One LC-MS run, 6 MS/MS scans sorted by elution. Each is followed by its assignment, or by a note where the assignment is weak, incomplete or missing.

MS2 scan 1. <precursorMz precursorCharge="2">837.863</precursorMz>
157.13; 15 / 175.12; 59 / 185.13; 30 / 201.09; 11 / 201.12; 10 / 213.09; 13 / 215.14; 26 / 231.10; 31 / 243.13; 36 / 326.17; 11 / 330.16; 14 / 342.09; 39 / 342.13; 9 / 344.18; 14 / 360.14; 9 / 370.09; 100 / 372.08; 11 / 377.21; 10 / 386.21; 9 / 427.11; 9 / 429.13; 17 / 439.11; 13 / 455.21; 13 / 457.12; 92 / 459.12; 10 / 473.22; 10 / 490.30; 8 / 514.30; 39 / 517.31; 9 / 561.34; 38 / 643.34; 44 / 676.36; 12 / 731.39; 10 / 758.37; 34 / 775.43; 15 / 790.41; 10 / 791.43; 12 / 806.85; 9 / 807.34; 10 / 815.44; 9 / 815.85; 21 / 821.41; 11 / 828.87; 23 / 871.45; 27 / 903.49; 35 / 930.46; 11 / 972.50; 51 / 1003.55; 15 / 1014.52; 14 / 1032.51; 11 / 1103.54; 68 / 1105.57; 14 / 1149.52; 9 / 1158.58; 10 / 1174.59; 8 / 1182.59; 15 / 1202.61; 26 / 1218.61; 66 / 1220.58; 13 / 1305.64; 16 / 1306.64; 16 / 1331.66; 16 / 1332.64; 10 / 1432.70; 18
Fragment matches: no ion series assigned
Top hit: not identified

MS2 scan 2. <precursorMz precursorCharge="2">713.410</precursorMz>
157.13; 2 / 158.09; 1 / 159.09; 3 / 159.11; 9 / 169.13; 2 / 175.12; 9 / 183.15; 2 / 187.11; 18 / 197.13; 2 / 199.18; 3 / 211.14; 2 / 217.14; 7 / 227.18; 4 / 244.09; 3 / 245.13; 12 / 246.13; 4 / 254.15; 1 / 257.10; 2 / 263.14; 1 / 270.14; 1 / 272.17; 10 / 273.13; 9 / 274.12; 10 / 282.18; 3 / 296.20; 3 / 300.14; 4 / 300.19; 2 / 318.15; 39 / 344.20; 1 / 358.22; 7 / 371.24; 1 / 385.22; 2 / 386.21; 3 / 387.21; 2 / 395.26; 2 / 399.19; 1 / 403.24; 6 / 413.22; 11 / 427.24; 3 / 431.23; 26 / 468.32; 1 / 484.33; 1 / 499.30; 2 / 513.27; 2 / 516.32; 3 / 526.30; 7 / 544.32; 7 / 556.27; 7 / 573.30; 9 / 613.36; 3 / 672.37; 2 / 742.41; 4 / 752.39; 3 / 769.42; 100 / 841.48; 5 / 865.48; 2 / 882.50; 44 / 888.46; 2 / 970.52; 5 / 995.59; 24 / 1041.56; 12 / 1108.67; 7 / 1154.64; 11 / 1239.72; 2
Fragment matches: 769.42 (y7) | 882.50 (y8) | 318.15 (b3) | 431.23 (b4) | 995.59 (y9) | 187.11 (b2) | 245.13 (internal ML) | 413.22 (b4-H2O) | 573.30 (y5) | 175.12 (y1) | 159.11 (a2) | 526.30 (b5-H2O) | 544.32 (b5) | 358.22 (internal MLI) | 217.14 (internal ML-CO) | 556.27 (y5-NH3) | 1108.67 (y10) | 403.24 (a4) | 227.18 (internal LI) | 300.14 (b3-H2O) | 516.32 (a5) | 752.39 (y7-NH3) | 199.18 (internal LI-CO) | 1239.72 (y11) | 672.37 (y6) | 197.13 (internal PV) | 169.13 (internal PV-CO) | 183.15 (internal LP-CO) | 211.14 (internal LP) | 865.48 (y8-NH3) | 270.14 (internal PAT) | 399.19 (internal PATE) | 344.20 (internal VML) | 158.09 (y1-NH3)
Top hit: SVMLILPVPATER (highly likely)
Monoisotopic mass: 1424.8061 Da
Intensity explained: 77%
Probable second peptide in the scan: IC(cam)IAEVEEIVPR [z=2] - 272.17 (y2) | 274.12 (b2) | 371.24 (y3) | 387.21 (b3) | 742.41 (y6) | 841.48 (y7) | 970.52 (y8) | 1041.56 (y9) | 1154.64 (y10)

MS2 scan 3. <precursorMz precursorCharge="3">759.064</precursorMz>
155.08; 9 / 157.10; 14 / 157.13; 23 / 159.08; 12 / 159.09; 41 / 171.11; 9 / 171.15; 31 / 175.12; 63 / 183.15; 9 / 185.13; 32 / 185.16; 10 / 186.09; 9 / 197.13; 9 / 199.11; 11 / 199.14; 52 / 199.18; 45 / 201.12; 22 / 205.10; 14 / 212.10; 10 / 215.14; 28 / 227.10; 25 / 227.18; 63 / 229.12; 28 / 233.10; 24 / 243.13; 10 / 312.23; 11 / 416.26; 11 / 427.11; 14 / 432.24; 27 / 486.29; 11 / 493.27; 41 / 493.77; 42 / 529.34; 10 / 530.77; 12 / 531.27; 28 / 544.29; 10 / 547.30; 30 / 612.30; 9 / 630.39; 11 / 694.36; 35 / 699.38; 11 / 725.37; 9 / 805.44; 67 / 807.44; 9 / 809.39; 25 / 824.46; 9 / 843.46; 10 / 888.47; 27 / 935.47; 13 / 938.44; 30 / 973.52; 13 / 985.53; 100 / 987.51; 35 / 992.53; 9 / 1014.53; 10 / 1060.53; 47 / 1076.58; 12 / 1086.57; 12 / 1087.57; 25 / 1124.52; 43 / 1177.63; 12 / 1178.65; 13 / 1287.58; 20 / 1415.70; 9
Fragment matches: no ion series assigned
Top hit: not identified

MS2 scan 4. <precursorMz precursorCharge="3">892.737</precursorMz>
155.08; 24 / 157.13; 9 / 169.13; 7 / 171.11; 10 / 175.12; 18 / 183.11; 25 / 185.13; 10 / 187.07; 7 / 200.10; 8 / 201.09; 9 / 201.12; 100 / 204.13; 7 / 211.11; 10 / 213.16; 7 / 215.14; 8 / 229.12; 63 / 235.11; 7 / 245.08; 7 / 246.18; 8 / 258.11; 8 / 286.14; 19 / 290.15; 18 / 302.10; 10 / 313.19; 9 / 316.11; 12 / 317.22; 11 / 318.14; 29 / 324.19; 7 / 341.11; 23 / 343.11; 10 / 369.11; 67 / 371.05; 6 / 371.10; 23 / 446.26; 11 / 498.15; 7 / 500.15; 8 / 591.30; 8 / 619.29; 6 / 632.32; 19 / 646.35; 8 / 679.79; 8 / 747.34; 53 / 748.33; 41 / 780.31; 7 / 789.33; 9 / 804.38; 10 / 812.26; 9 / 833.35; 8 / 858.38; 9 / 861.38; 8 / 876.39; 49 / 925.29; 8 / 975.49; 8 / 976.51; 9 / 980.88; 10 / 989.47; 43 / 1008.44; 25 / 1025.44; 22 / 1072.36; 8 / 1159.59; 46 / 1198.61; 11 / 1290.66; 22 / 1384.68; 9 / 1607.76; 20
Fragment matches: no ion series assigned
Top hit: none found

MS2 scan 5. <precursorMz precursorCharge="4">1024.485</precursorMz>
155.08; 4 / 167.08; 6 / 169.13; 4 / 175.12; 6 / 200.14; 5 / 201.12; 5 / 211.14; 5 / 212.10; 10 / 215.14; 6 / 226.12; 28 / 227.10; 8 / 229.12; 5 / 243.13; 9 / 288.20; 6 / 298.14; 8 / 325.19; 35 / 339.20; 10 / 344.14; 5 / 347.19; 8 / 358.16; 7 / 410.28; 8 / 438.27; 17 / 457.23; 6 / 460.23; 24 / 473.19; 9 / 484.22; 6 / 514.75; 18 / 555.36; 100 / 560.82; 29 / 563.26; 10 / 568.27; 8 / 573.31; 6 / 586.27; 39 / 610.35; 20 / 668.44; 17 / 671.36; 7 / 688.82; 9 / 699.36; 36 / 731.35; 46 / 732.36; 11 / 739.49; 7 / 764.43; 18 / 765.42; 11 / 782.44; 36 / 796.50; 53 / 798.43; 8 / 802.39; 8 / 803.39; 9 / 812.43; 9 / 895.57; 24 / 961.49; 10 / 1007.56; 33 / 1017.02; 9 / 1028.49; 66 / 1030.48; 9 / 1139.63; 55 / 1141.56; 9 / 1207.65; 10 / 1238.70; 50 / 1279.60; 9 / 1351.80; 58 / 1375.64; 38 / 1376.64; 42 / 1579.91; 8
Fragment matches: no ion series assigned
Top hit: unidentified

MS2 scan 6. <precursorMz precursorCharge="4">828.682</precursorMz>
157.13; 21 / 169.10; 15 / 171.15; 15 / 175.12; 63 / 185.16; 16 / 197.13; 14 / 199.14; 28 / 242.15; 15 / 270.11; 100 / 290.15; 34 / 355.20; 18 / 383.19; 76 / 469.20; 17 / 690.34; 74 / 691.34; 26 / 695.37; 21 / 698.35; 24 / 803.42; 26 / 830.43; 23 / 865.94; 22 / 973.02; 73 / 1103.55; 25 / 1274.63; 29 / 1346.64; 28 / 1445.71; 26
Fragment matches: 270.11 (internal PGD) | 383.19 (internal PLDG) | 690.34 (y6) | 175.12 (y1) | 290.15 (y2) | 1274.63 (y11) | 199.14 (b2) | 803.42 (y7) | 355.20 (internal VASP) | 171.15 (a2)
Top hit: VVASPLDGYVASAAAIPGDIVAENDILATLDDR (about even)

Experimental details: The study covers Alteromonas macleodii and Ruegeria pomeroyi DSS-3. Conditions of this sample: strain: DSS-3; material: cells; medium: acetate. The digestion used trypsin. Recorded on Orbitrap Fusion.